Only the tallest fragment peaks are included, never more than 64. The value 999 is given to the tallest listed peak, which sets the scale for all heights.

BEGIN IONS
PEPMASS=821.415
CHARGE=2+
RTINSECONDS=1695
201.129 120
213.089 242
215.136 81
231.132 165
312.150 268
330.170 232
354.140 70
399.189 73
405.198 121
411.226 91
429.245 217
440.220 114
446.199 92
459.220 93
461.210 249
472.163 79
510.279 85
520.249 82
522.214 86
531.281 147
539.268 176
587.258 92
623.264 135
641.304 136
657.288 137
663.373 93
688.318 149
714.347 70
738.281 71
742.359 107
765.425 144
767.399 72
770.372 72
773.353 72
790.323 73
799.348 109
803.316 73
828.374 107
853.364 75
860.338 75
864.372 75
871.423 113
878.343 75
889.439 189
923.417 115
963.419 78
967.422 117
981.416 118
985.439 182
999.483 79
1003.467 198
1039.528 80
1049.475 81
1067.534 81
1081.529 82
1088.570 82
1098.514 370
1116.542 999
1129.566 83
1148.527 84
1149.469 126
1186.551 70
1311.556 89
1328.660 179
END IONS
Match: TEVVTTEENIPDVVP (high, 99%)
Mods: none
Explained intensity: 46%
Backbone bonds with an ion: 7 of 14
Protein: Interferon gamma receptor 1 (IFNGR1, P15260)
Protein positions: 353-367
Organism: Homo sapiens
Fragment matches: VT internal at 201.129, b2-H2O at 213.089, y2 at 215.136, b3-H2O at 312.150, b3 at 330.170, b4-H2O at 411.226, b4 at 429.245, NIPD internal at 440.220, b7-H2O at 742.359, b8-H2O at 871.423, b8 at 889.439, b9-H2O at 985.439, b9 at 1003.467, a10 at 1088.570, b10-H2O at 1098.514, b10 at 1116.542, b12-NH3 at 1311.556, b12 at 1328.660

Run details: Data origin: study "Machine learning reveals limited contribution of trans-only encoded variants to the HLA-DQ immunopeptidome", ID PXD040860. Species sampled: Homo sapiens. The sample: run type: fraction series; strain: IHW09093; material: HLA-homozygous B lymphoblastoid cells; medium: RPMI with 15% fetal bovine serum and sodium pyruvate; extract: HLA-DQ-bound peptides (SPVL3 antibody affinity eluate); fraction: RP-HPLC fraction 22. Digestion enzyme: none used. Which instrument? TripleTOF 5600.